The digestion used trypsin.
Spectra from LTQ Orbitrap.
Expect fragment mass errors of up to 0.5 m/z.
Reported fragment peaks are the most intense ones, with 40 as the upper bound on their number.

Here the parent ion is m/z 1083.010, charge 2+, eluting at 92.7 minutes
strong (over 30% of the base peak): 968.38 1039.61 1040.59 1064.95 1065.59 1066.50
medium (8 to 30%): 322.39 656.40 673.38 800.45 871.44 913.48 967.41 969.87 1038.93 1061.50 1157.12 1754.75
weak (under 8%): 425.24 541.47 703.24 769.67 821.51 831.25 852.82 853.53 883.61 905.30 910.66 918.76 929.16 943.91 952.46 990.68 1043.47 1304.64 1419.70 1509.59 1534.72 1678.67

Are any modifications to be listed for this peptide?
Yes, this peptide has carbamidomethylation on C11 and a heavy SILAC label on K18.

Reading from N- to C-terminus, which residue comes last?
It is lysine (K).

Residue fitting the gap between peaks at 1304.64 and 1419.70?
The difference is 115.06, which corresponds to aspartate (D), residue mass 115.03.

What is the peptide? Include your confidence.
{"LLLAGYDDFNC[Carbamidomethyl]NIWDAMK[Label:13C(6)]": "almost certain"}

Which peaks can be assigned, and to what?
322.39 -> b3-H2O, 656.40 -> y5, 769.67 -> y6, 883.61 -> y7, 913.48 -> y15++, 969.87 -> y16++, 990.68 -> b9-H2O, 1043.47 -> y8, 1304.64 -> y10, 1419.70 -> y11, 1534.72 -> y12, 1754.75 -> y14

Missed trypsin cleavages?
No missed cleavages.